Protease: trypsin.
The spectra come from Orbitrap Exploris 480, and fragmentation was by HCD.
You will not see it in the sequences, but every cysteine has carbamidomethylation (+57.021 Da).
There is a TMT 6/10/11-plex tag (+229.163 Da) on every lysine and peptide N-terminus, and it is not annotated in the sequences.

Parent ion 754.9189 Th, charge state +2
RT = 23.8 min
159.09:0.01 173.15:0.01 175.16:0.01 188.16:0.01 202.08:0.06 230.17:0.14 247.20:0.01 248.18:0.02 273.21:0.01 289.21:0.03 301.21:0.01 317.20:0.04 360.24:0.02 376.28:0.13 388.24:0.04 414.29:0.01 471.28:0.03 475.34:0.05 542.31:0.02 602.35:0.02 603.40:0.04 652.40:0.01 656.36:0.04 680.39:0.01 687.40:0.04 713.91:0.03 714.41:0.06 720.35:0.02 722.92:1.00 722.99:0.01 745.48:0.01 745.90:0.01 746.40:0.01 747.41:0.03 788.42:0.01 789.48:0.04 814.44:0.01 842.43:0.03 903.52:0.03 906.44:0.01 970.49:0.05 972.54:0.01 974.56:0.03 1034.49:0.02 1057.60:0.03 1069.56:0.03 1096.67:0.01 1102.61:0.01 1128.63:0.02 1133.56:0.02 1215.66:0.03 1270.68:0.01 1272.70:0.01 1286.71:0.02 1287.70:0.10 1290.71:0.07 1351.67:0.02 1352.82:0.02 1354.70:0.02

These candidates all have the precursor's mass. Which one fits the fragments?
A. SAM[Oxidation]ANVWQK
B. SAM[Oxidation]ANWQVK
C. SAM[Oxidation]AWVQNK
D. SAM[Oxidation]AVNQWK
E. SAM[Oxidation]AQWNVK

B
Matched fragment ions of the b and y series: 8 for A, 12 for B, 6 for C, 6 for D and 8 for E.

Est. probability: 99%
Fragment matches: 376.28 (y1 +K), 475.34 (y2 +V), 603.40 (y3 +Q), 789.48 (y4 +W), 903.52 (y5 +N), 974.56 (y6 +A), 317.20 (b1 +S), 388.24 (b2 +A), 720.35 (b5 +M[Oxidation]AN), 906.44 (b6 +W), 1034.49 (b7 +Q), 1133.56 (b8 +V), 1057.60 (y7-CH4SO), 1128.63 (y8-CH4SO), 471.28 (b3-CH4SO), 542.31 (b4-CH4SO), 656.36 (b5-CH4SO), 842.43 (b6-CH4SO), 970.49 (b7-CH4SO), 1069.56 (b8-CH4SO), 289.21 (a1), 360.24 (a2), 722.92 (parent-CH4SO 2+), 159.09 (imm(W)), 230.17 (intact tag)